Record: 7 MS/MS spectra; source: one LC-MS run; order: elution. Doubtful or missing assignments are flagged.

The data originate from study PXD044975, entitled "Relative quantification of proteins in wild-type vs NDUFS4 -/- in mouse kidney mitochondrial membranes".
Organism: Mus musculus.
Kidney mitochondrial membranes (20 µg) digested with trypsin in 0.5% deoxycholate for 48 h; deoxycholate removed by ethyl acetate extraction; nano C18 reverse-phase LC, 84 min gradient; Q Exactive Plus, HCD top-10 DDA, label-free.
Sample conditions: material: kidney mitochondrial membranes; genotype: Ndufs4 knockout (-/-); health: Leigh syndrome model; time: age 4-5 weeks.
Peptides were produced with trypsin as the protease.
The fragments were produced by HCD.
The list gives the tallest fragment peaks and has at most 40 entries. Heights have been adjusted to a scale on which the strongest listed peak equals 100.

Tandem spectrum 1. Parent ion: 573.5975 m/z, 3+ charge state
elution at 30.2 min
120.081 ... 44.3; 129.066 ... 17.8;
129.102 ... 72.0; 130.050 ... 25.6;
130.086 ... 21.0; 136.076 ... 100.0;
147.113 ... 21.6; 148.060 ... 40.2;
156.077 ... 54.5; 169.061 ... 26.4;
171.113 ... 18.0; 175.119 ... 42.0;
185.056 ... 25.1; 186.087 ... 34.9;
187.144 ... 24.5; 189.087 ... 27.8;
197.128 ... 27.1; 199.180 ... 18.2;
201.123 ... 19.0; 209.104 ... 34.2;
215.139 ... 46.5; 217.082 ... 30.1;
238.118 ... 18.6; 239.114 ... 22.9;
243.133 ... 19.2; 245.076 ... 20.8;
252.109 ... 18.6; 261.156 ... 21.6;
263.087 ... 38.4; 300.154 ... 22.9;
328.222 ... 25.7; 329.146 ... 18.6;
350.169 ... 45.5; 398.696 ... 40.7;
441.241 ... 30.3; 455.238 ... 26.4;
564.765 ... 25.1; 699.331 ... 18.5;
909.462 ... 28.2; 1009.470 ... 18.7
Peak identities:
y1-18	130.050
Y immonium	136.076
y1	148.060
y2-18	245.076
b2	252.109
y2	263.087
b6^2+	350.169
b7^2+	398.696
b8^2+	455.238
b6	699.331
b8	909.462
Best candidate: HNPHVNPLPTGYEDE
Confidence: strong
Precursor mass error: +0.6 ppm; Bond coverage: 6 of 14; Protein: Cytochrome c oxidase subunit 6A1, mitochondrial (Cox6a1, P43024); Species: Mus musculus

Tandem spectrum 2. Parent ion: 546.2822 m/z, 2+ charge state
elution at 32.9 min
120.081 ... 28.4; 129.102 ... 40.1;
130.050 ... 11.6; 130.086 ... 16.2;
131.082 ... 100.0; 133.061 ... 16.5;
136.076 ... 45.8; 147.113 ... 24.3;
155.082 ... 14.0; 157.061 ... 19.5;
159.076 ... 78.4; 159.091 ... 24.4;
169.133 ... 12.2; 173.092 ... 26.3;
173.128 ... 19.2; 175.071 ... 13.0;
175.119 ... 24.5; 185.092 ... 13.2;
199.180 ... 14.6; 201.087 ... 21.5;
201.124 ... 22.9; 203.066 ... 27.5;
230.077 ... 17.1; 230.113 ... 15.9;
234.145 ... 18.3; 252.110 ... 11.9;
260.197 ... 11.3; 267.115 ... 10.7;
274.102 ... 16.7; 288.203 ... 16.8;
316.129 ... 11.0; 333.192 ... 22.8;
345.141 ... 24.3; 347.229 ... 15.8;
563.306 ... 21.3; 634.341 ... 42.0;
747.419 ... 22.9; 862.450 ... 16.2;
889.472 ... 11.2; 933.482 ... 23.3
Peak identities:
y1-18	129.102
y1-17	130.086
a2	131.082
y1	147.113
b2	159.076
internal LS-28	173.128
internal LS	201.124
b3	230.113
y2	234.145
b4	345.141
y3	347.229
y5	563.306
y6	634.341
y7	747.419
y8	862.450
y9	933.482
Best candidate: SAADIASELSK
Confidence: very strong
Precursor mass error: -0.7 ppm; Bond coverage: 8 of 10; Protein: Dimethylaniline monooxygenase [N-oxide-forming] 2 (Fmo2, Q8K2I3); Species: Mus musculus

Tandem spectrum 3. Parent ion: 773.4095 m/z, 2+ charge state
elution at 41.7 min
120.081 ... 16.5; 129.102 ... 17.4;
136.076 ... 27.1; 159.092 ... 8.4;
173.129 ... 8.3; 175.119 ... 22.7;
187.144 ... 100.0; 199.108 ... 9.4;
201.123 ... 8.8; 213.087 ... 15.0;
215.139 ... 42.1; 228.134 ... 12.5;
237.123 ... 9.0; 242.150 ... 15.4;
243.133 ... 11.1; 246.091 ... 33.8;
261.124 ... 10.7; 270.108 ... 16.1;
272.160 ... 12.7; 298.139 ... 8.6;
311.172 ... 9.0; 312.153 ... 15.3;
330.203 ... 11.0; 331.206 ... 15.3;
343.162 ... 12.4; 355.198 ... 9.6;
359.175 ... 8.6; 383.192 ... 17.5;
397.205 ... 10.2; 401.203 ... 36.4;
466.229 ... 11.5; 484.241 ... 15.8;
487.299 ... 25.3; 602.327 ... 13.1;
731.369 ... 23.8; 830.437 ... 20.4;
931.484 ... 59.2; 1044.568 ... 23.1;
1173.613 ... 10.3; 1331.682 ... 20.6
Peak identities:
internal TV-28	173.129
y1	175.119
a2	187.144
internal TV	201.123
b2	215.139
internal QL	242.150
internal EI	243.133
b3	272.160
b4-18	355.198
internal LGTE	401.203
b5-18	484.241
y4	487.299
y5	602.327
y6	731.369
y7	830.437
y8	931.484
y9	1044.568
y10	1173.613
y12	1331.682
Best candidate: TLGTEITVEDQLAR
Confidence: very strong
Precursor mass error: -0.1 ppm; Bond coverage: 10 of 13; Protein: Non-selective voltage-gated ion channel VDAC1 (Vdac1, Q60932); Species: Mus musculus

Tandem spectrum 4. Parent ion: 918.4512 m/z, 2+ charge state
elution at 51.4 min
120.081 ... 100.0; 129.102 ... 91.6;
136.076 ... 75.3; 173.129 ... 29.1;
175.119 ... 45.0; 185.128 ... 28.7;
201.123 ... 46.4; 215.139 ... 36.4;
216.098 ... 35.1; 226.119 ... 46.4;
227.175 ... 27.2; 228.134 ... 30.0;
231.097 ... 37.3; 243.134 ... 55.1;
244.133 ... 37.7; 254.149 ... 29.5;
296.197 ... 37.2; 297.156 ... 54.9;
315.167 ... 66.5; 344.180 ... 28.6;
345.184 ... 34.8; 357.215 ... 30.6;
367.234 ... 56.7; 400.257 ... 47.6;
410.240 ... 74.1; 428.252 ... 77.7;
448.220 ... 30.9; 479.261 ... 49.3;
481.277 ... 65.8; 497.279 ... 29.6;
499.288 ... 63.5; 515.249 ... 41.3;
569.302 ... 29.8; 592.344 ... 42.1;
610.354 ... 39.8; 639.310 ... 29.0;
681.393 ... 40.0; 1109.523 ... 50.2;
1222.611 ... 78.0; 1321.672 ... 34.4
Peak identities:
F immonium	120.081
y1	175.119
b5	515.249
y5	639.310
y9	1109.523
y10	1222.611
y11	1321.672
Best candidate: TADNLVLNLQDESFTR
Confidence: moderate

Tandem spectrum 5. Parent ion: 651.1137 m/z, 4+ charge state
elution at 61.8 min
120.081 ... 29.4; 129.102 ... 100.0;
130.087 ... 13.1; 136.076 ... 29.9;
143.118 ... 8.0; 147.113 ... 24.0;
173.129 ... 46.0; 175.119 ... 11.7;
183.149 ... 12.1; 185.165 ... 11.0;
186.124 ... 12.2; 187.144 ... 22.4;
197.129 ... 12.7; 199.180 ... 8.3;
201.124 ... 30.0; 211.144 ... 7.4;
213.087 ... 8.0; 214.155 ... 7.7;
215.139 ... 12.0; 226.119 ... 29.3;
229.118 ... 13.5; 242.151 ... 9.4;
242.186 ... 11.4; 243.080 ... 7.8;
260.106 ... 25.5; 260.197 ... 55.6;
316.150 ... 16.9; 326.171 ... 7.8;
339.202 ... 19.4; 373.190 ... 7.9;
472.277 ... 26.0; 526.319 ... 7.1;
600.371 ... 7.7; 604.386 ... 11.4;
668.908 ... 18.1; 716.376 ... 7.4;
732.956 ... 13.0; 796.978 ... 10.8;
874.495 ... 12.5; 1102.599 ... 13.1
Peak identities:
y1-18	129.102
y1-17	130.087
y1	147.113
a2	183.149
b2	211.144
y2-18	242.186
y2	260.197
internal PDL	326.171
b3	339.202
y4	472.277
y5	600.371
Best candidate: LPQLVEMIADHQIETGLLKPDLK
Confidence: strong
Precursor mass error: +0.4 ppm; Bond coverage: 6 of 22; Protein: Electrogenic sodium bicarbonate cotransporter 1 (Slc4a4, O88343); Species: Mus musculus

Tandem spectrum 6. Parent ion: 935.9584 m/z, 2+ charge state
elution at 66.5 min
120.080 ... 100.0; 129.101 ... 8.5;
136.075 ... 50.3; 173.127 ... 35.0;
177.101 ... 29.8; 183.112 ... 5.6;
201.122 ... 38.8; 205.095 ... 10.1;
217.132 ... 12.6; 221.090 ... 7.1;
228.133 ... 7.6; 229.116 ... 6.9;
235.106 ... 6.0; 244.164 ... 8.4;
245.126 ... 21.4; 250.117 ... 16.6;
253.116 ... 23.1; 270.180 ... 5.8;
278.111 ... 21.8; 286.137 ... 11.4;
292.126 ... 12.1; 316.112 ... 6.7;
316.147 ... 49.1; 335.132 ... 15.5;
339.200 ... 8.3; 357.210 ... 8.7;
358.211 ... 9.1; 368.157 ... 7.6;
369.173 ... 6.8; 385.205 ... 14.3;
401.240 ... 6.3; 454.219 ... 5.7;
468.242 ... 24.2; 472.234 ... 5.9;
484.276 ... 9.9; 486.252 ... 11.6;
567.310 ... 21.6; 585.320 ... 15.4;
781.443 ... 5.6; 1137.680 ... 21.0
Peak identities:
F immonium	120.080
Y immonium	136.075
a2	173.127
internal GF-28	177.101
b2-18	183.112
b2	201.122
internal GF	205.095
internal YG	221.090
internal LN	228.133
internal DI	229.116
y2-18	235.106
internal NY-28	250.117
y2	253.116
internal IGV	270.180
internal NY	278.111
internal DIG	286.137
y3-18	292.126
internal AED	316.112
b3	316.147
internal NYG	335.132
internal GVVT	357.210
internal YGF	368.157
internal VDIG	385.205
b5-18	468.242
b5	486.252
b6-18	567.310
b6	585.320
Best candidate: TVDIGVVTAEDALNYGFS
Confidence: strong
Precursor mass error: +1.4 ppm; Bond coverage: 5 of 17; Protein: NADH dehydrogenase [ubiquinone] iron-sulfur protein 2, mitochondrial (Ndufs2, Q91WD5); Species: Mus musculus

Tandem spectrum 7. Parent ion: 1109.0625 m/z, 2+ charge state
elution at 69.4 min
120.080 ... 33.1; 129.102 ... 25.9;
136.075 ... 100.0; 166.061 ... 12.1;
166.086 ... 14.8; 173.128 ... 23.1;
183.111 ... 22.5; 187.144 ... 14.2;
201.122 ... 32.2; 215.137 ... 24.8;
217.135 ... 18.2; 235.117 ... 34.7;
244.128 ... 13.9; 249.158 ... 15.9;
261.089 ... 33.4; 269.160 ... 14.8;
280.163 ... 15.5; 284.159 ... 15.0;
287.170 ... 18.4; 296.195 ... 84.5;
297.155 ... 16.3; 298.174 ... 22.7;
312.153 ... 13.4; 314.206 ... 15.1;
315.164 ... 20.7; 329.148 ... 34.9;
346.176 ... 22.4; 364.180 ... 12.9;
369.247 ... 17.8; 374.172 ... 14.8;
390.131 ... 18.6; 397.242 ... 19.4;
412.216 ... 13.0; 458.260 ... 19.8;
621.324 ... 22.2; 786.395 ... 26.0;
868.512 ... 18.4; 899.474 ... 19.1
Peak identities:
F immonium	120.080
Y immonium	136.075
y1	166.086
a2	173.128
b2-18	183.111
internal TL-28	187.144
b2	201.122
internal TL	215.137
internal KD	244.128
internal ME	261.089
internal PTV-18	280.163
b3-18	296.195
internal PTV	298.174
b3	314.206
y2	329.148
internal TLM	346.176
internal LME	374.172
internal MEE	390.131
internal NPTV	412.216
internal IKDT	458.260
y6	786.395
y7	899.474
Best candidate: VTLMEEGFNPTVIKDTLYF
Confidence: strong
Precursor mass error: +1.3 ppm; Bond coverage: 6 of 18; Protein: Long-chain fatty acid transport protein 2 (Slc27a2, O35488); Species: Mus musculus